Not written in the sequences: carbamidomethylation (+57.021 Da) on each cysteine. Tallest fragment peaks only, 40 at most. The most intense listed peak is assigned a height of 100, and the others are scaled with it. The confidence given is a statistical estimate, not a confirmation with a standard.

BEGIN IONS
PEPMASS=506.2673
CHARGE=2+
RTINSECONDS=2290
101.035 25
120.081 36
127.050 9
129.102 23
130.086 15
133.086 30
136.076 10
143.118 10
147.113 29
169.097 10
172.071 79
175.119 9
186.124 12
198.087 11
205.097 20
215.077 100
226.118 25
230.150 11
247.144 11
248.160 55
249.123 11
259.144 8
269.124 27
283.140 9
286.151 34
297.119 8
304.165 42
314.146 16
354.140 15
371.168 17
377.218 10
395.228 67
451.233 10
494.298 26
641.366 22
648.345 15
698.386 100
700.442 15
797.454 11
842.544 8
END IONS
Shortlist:
1) (carb)-GNVGFVFTK (probable, 90%)
Formula: C47H70N12O13; Calculated mass: 1010.5185 Da; Precursor mass error: +1.5 ppm; Matched intensity: 71%; Source protein: Large ribosomal subunit protein uL10 (Rplp0, P14869); Residues: 84-92; Taxon: Mus musculus; Order taken from the database: none
Labelled peaks:
- 215.077: b2
- 698.386: y6
- 395.228: y3
- 248.160: y2
- 304.165: VGF internal
- 120.081: imm F
- 286.151: a3
- 147.113: y1
- 494.298: y4
- 101.035: b1
- 129.102: y1-H2O
- 641.366: y5
- 205.097: GF internal
- 371.168: b4
- 314.146: b3
- 130.086: y1-NH3
- 354.140: b4-NH3
- 247.144: FV internal
- 249.123: FT internal
- 797.454: y7
- 230.150: y2-H2O
- 451.233: GFVF internal
- 377.218: y3-H2O
- 297.119: b3-NH3

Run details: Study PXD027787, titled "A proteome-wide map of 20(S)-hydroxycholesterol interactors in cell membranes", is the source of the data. The sample material stems from Mus musculus. Biotinylated probe pulldowns from NIH3T3 cell lysates; on-bead reduction, alkylation and trypsin digestion; C18 stage-tip desalting; TMT6/TMT10 labelling or label-free; Orbitrap Eclipse with real-time search and Q Exactive HF. Conditions of this sample: strain: NIH3T3; material: cell lysate; extract: biotinylated 20(S)-hydroxycholesterol probe pulldown. The protease used was trypsin. Fragmentation by HCD.